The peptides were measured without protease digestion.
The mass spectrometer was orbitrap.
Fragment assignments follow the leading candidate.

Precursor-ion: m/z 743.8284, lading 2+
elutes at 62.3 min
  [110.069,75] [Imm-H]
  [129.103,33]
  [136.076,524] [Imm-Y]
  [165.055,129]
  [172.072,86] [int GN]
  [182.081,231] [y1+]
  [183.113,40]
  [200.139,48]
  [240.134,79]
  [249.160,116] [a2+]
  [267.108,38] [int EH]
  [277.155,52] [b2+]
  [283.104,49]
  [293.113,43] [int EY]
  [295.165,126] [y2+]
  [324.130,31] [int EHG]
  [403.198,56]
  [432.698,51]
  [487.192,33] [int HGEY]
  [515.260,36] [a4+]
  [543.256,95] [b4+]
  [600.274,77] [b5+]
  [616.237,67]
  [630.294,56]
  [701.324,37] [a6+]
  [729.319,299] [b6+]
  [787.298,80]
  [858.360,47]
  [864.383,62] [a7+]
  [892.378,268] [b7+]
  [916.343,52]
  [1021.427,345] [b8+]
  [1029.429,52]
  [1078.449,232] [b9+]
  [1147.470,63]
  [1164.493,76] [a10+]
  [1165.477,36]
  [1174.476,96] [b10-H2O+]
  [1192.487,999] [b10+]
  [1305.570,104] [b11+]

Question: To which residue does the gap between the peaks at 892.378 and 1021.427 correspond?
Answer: The residue mass of glutamate (E) is 129.043, which matches the gap of 129.049.

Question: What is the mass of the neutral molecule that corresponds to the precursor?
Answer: 1485.642 Da. Working: subtract the proton mass 1.00728 from the m/z, then multiply by 2.

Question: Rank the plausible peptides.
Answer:
- YLEHGEYEGNLY - 0.99